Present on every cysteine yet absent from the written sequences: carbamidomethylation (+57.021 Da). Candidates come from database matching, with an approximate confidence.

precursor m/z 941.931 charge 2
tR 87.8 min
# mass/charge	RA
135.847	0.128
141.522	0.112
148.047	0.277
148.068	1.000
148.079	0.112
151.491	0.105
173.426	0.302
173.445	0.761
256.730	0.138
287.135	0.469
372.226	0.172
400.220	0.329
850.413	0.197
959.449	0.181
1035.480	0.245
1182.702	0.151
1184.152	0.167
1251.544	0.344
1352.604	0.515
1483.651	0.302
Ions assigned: y9 = 1035.480 | y11 +SE = 1251.544 | y12 +T = 1352.604 | y13 +M = 1483.651 | b3 +TAN = 287.135 | b4 +L = 400.220 | a4 = 372.226
Assignment: TANLMTSENACEDLVSK
Estimated probability: 90%
Elemental formula: C75H127N21O31S2; Explained intensity: 40%; Bonds covered: 5 of 16; Source protein: Coiled-coil domain containing 30 (Ccdc30, A0A571BEJ8); Protein positions: 121-137; Species: Mus musculus; Neutral mass: 1881.847 Da

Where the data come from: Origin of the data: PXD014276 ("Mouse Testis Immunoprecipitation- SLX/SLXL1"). The sample is from Mus musculus. Recorded for this sample: material: testis lysate; treatment: SLX/SLXL1 antibody immunoprecipitation. Digestion: trypsin. Note that fragmentation was by HCD.